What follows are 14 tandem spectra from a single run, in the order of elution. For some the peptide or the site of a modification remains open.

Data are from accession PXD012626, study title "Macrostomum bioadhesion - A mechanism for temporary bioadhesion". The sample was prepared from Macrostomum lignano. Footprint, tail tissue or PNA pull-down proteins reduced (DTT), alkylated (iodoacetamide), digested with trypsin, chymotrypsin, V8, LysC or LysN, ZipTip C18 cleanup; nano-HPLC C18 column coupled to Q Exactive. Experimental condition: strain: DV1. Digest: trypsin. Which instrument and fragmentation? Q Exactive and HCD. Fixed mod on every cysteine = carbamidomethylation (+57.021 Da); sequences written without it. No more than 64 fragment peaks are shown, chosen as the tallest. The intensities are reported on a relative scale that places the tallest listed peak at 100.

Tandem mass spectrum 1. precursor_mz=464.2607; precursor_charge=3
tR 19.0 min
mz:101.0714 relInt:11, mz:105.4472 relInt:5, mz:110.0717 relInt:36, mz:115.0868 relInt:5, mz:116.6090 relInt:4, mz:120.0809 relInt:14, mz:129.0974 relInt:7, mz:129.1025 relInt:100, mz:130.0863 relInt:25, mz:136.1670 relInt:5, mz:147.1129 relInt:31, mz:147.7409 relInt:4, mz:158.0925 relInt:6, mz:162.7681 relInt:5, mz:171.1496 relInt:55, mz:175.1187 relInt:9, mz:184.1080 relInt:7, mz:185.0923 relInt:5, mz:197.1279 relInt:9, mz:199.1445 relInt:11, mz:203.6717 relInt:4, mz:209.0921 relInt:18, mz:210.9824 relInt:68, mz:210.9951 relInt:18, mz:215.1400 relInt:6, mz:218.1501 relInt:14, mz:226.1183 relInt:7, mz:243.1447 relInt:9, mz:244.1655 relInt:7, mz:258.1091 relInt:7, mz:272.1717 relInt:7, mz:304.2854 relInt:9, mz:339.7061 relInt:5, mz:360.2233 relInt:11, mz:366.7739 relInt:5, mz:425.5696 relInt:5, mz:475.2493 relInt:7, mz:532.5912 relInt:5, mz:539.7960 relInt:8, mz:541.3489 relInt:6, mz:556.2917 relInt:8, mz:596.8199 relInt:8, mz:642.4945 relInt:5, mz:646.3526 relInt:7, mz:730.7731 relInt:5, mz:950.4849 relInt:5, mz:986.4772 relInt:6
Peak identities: 147.11: y1, 218.15: y2, 360.22: y4, 475.25: y5, 950.48: y9, 539.80: y10^2, 596.82: y11^2, 646.35: y12^2, 199.14: b2, 129.10: y1-H2O, 130.09: y1-NH3, 171.15: a2, 258.11: internal-DAA, 120.08: Imm-F
Ranking:
1. VVNKEAFKDAAAK - 99%
Bonds covered: 8 of 12

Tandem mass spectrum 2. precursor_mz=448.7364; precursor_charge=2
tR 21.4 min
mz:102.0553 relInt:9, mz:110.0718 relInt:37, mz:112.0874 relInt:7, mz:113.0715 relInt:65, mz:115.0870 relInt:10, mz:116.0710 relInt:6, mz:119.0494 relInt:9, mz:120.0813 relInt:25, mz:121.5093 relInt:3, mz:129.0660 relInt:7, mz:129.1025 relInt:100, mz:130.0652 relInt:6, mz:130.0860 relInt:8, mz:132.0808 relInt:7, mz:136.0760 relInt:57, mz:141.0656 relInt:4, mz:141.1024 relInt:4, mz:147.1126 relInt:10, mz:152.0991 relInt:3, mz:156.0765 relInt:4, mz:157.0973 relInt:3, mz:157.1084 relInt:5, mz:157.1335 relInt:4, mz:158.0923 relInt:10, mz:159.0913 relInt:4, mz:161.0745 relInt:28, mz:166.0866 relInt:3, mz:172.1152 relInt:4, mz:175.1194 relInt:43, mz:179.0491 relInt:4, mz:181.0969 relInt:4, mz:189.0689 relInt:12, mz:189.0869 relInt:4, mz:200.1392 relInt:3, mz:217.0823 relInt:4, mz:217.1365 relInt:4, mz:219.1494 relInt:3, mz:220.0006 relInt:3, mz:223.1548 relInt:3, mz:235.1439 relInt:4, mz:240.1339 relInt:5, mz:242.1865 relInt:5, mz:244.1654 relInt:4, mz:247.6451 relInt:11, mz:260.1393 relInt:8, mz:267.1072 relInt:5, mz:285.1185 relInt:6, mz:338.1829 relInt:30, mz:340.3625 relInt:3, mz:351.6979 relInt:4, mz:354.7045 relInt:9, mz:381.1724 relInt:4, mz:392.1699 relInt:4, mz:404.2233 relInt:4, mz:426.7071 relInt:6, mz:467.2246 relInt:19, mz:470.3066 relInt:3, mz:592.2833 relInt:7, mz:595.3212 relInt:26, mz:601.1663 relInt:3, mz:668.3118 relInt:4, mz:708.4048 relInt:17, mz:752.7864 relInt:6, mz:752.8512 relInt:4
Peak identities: 175.12: y1, 338.18: y2, 467.22: y3, 595.32: y4, 708.40: y5, 354.70: y5^2, 189.07: b2, 157.11: y1-H2O, 158.09: y1-NH3, 161.07: a2, 102.06: Imm-E, 112.09: Imm-R-NH3, 136.08: Imm-Y
Ranking:
1. GMLKEYR - 80%
2. something else - 20%

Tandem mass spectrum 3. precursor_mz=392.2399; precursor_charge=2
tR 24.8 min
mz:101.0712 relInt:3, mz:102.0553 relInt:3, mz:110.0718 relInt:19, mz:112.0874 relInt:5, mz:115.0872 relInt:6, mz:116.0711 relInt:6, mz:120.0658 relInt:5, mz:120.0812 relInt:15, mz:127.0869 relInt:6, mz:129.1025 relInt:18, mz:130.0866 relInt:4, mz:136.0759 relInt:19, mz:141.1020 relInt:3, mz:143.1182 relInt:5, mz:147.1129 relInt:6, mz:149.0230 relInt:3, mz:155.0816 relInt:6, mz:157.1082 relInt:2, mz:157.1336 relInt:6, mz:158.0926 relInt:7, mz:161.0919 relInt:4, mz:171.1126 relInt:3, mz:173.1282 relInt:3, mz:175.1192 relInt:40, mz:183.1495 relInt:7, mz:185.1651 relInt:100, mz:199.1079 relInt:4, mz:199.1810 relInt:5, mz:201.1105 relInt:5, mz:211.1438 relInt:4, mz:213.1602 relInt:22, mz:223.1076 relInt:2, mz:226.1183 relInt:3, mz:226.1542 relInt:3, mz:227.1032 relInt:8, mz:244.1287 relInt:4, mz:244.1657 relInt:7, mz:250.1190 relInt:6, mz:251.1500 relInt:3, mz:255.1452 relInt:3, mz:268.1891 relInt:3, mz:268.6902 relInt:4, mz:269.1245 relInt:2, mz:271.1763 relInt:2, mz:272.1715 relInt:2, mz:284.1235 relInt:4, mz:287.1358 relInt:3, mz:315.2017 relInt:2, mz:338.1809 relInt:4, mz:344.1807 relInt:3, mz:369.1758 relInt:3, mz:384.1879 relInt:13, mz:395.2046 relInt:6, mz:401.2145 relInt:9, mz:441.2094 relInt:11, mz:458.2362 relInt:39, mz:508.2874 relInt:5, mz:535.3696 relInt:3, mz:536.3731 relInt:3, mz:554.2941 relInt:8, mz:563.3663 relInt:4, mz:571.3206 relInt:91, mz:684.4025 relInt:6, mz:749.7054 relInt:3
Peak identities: none made
Ranking: unidentified

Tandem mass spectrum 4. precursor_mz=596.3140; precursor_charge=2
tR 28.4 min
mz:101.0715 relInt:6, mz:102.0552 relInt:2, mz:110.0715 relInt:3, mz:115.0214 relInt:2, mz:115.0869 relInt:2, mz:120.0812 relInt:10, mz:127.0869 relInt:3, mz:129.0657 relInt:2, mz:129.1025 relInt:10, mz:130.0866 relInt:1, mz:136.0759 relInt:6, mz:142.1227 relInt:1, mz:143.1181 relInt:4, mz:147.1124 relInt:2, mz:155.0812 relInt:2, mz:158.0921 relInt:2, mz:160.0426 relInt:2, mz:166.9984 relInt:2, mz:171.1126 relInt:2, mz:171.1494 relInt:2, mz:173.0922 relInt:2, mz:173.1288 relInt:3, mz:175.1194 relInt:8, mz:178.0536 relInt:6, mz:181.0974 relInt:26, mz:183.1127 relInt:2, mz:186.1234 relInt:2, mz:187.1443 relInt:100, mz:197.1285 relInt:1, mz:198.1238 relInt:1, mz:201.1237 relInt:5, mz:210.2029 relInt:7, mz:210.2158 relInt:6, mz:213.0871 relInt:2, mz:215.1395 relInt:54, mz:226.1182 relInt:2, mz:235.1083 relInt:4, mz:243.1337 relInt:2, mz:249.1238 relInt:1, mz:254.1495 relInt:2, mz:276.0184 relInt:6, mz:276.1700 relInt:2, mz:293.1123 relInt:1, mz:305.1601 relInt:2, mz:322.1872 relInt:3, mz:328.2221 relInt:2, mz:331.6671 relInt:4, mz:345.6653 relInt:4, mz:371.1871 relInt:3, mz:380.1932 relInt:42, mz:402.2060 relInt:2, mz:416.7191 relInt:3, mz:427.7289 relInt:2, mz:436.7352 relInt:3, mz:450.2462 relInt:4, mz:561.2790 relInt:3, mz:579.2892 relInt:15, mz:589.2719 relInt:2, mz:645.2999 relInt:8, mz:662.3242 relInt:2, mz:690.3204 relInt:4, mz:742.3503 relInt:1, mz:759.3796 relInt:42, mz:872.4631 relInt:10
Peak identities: none made
Ranking: no peptide assigned

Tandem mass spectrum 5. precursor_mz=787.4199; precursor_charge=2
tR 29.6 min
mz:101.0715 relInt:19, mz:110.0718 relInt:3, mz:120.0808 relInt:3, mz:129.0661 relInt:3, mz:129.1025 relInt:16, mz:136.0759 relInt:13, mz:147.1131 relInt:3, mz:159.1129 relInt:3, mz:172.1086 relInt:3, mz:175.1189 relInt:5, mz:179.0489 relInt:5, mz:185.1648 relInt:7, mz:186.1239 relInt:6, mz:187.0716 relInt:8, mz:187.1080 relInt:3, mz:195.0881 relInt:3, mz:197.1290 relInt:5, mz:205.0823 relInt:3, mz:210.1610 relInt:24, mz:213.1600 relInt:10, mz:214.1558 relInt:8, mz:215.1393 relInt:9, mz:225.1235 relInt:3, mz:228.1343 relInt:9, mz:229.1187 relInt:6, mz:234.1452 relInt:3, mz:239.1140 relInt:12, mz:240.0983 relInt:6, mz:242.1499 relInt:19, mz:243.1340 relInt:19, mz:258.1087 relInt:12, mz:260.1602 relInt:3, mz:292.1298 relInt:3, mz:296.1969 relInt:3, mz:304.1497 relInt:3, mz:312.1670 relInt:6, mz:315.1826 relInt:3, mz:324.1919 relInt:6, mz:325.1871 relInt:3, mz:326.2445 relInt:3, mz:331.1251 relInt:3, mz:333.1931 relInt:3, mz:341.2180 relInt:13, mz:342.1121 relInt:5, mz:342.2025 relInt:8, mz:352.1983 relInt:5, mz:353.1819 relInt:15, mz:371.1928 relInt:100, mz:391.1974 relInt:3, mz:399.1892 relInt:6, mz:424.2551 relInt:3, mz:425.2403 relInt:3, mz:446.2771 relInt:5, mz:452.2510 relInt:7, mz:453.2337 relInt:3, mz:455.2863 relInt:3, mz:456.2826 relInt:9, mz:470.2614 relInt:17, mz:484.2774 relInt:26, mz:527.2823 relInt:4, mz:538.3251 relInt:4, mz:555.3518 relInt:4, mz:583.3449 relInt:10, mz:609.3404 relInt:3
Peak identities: none made
Ranking: unknown

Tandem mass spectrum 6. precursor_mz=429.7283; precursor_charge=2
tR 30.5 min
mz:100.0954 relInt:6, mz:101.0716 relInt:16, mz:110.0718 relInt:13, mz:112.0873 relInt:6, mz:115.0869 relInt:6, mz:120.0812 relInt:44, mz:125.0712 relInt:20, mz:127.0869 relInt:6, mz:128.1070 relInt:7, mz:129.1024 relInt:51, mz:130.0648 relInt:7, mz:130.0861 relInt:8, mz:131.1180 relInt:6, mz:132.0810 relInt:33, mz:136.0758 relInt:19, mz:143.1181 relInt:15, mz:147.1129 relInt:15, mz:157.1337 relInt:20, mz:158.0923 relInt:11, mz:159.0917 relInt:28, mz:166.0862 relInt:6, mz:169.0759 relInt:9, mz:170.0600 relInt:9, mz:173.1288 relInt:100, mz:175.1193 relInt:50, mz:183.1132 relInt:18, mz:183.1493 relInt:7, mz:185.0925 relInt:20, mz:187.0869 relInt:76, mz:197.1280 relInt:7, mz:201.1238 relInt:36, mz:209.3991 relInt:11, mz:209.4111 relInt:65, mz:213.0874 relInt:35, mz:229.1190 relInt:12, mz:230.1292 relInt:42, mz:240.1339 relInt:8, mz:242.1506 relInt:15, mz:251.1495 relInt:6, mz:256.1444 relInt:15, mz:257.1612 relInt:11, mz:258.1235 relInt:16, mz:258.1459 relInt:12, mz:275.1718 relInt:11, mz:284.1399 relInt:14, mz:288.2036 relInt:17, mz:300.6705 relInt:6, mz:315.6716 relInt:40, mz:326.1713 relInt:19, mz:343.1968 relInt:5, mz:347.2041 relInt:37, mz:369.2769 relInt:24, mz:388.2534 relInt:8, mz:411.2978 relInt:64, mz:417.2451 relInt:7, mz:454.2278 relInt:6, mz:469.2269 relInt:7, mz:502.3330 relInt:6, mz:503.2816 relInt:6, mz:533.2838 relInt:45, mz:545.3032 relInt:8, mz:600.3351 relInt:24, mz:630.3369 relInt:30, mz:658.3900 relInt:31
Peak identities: 175.12: y1, 347.20: y3, 533.28: y4, 630.34: y5, 315.67: y5^2, 229.12: b2, 326.17: b3, 158.09: y1-NH3, 201.12: a2, 112.09: Imm-R-NH3, 159.09: Imm-W
Ranking:
1. LDPWATR - 50%
2. something else - 50%

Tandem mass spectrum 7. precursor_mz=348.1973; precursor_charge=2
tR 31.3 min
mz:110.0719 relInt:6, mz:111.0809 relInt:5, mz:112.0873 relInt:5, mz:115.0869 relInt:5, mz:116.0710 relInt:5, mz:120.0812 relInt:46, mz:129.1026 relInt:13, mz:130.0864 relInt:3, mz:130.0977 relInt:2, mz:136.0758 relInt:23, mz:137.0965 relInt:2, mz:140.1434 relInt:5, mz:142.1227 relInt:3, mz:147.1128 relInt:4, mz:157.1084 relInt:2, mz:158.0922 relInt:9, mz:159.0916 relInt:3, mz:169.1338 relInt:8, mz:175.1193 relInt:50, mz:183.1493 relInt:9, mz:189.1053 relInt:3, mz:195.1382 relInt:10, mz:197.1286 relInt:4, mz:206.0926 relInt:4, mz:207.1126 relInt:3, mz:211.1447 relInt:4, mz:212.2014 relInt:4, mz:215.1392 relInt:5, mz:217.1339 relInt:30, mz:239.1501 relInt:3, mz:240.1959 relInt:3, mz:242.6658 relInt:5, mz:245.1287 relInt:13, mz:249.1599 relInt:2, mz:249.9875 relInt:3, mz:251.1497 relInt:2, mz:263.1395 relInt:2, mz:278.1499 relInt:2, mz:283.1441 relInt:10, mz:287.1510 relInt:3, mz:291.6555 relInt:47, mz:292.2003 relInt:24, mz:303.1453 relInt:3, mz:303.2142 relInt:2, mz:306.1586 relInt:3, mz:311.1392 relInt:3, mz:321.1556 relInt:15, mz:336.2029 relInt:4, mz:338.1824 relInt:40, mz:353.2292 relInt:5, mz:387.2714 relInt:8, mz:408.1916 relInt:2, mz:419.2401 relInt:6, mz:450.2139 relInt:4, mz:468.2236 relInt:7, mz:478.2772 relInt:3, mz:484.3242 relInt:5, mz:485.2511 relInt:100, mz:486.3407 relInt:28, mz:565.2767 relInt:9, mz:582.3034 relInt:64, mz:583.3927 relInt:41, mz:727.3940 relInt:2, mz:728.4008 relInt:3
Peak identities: none made
Ranking: no reliable match

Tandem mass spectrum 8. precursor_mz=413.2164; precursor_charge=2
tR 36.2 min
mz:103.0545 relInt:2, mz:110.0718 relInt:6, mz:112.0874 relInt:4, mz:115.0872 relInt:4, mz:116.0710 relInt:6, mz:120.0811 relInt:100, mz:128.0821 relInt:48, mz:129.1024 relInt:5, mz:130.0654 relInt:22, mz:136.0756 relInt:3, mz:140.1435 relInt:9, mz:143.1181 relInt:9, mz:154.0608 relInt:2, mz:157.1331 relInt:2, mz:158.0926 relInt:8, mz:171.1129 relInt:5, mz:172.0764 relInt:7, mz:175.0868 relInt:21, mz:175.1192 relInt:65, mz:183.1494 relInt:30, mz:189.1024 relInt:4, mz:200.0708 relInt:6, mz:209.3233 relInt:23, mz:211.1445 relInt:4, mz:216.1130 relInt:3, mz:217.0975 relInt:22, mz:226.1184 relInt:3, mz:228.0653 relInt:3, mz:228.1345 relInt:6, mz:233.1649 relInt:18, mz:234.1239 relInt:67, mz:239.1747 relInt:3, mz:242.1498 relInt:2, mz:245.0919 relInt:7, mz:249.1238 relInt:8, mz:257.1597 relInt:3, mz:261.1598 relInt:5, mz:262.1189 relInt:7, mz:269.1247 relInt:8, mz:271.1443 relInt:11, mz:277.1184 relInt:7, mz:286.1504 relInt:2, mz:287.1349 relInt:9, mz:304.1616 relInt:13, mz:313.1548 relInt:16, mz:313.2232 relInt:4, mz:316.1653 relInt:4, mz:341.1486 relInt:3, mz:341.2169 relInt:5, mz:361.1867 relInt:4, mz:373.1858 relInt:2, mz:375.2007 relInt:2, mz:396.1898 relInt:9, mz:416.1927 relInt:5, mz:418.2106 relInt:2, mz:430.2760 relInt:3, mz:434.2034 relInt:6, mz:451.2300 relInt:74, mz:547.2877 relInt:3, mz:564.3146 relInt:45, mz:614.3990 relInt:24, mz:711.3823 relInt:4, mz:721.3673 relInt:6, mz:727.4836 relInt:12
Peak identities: none made
Ranking: no confident match

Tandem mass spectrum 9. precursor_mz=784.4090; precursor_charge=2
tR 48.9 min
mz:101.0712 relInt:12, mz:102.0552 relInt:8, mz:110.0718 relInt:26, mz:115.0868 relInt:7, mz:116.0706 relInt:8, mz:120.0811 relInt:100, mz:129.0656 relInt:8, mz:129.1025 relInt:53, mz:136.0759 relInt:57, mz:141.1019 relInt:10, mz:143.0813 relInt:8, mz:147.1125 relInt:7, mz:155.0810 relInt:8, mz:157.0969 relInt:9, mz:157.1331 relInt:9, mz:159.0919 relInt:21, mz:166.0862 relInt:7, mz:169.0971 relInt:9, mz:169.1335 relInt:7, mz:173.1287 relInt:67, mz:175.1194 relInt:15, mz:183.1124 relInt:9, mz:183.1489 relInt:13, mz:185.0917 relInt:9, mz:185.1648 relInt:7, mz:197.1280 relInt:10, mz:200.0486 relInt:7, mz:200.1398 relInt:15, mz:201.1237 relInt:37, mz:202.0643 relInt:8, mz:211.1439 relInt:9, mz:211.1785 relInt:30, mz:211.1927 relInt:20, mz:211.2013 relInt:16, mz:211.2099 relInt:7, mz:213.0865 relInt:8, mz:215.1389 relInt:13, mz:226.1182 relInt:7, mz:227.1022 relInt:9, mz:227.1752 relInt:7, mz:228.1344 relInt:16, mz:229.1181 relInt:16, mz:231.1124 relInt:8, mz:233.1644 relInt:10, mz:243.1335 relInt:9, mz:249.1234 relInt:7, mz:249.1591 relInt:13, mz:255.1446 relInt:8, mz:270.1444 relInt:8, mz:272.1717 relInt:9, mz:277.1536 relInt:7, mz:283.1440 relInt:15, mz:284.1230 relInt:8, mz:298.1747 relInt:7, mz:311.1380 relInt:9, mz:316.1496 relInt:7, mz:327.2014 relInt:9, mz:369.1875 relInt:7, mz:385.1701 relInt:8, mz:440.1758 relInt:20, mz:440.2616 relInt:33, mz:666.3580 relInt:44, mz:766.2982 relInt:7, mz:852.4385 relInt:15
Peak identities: 175.12: y1, 272.17: y2, 440.26: y4, 666.36: y6, 852.44: y7, 201.12: b2, 255.14: y2-NH3, 183.11: b2-H2O, 173.13: a2, 316.15: internal-LDS, 102.06: Imm-E, 159.09: Imm-W
Ranking:
1. SILDSSLWPEPAPR - 90%
Bonds covered: 6 of 13

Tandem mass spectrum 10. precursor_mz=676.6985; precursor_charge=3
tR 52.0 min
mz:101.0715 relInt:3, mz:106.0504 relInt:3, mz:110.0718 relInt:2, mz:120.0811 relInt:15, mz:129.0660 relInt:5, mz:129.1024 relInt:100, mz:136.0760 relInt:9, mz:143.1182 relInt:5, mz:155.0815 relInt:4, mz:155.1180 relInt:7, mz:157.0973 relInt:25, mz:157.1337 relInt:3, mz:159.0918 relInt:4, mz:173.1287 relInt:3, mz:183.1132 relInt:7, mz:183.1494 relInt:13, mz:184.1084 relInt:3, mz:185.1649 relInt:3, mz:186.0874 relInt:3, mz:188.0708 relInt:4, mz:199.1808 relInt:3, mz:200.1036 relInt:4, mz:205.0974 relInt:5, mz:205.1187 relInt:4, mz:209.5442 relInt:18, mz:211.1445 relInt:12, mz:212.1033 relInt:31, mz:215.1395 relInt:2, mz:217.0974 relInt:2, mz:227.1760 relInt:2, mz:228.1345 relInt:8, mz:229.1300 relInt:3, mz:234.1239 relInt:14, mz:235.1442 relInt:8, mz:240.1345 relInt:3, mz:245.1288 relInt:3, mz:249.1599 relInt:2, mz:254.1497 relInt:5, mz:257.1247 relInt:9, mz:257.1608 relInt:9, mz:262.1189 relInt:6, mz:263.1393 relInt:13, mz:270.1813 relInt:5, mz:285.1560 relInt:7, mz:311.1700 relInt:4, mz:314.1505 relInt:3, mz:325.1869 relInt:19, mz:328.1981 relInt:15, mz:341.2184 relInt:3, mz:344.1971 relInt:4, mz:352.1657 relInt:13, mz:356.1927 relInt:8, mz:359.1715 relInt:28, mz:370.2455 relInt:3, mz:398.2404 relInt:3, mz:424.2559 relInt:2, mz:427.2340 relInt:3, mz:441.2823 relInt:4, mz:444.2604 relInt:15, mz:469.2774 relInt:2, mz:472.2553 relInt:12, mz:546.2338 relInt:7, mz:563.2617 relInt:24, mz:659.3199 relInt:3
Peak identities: none made
Ranking: none found

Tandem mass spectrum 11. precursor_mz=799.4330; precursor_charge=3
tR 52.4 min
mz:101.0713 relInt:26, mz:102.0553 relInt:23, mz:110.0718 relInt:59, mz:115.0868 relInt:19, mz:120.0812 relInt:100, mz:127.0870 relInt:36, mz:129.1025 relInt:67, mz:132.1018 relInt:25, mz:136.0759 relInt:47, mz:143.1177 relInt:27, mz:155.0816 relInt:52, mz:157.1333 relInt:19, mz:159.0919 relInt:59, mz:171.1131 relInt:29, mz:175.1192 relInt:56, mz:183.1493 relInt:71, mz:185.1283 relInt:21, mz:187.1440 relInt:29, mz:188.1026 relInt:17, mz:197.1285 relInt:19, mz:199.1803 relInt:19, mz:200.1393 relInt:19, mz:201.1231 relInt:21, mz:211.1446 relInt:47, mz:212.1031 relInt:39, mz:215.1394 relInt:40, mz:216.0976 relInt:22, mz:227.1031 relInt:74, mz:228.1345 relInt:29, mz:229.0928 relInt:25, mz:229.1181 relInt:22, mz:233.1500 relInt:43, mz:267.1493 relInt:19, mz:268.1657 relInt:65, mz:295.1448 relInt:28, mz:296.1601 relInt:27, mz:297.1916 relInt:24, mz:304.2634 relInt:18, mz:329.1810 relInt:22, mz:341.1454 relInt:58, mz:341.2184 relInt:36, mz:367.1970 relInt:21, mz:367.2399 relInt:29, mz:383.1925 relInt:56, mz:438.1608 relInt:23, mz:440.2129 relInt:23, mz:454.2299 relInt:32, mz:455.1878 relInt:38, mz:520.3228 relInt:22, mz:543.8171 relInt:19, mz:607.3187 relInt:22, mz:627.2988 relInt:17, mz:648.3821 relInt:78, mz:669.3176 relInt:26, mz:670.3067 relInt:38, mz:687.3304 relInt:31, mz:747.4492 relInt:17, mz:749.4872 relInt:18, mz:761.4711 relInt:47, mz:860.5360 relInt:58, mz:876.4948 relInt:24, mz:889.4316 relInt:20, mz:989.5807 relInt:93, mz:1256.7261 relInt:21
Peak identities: none made
Ranking: unknown

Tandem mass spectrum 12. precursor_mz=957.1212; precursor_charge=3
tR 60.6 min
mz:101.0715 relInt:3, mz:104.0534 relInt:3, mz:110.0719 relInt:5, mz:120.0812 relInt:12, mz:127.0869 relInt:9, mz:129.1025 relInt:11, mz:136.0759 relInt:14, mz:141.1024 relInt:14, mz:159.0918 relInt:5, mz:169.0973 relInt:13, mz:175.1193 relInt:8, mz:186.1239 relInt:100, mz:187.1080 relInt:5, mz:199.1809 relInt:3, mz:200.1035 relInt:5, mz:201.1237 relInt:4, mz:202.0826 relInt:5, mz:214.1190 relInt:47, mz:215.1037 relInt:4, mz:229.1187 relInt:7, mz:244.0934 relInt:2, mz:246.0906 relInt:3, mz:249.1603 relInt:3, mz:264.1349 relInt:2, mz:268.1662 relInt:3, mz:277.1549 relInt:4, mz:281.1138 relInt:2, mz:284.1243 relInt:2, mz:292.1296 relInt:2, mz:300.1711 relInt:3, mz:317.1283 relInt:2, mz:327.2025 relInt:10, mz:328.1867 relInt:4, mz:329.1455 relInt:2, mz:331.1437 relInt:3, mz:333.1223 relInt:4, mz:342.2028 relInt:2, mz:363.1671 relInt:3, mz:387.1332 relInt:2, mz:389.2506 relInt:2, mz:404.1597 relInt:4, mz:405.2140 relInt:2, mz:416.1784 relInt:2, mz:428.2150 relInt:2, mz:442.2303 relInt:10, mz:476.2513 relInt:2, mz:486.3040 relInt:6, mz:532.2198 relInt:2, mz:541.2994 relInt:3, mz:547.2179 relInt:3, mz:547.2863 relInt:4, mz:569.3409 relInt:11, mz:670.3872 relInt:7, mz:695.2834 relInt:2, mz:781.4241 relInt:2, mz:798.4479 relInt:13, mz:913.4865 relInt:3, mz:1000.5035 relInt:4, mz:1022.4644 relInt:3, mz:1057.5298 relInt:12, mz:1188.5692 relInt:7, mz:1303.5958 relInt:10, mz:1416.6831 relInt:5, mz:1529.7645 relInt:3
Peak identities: none made
Ranking: not identified

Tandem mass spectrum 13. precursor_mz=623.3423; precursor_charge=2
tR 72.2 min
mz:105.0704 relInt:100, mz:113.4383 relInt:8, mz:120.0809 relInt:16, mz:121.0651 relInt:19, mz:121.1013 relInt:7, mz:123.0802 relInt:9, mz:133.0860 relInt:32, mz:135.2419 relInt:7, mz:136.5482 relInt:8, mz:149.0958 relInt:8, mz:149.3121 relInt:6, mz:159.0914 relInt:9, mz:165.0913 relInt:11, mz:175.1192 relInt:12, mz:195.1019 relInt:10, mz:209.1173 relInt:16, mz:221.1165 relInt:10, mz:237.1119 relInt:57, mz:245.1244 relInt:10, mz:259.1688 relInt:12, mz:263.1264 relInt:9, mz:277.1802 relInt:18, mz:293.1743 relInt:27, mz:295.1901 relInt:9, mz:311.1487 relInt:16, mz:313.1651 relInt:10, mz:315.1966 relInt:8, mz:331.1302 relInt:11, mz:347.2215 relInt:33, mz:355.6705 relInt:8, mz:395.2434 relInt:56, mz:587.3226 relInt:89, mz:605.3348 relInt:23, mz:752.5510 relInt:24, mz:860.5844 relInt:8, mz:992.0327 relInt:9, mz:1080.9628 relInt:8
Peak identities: none made
Ranking: unidentified

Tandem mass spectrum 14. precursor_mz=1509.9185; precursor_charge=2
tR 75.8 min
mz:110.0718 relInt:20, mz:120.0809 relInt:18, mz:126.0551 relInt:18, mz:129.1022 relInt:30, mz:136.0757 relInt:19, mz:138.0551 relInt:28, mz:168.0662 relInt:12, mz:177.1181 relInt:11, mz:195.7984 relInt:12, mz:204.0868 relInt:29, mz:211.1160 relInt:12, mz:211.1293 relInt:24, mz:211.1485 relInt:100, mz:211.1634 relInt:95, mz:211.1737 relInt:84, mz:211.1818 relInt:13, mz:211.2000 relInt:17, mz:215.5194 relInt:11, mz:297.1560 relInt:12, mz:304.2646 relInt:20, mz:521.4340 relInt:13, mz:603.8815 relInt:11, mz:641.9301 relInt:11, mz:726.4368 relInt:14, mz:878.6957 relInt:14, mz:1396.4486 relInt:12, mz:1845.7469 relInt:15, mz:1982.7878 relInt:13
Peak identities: none made
Ranking: no peptide assigned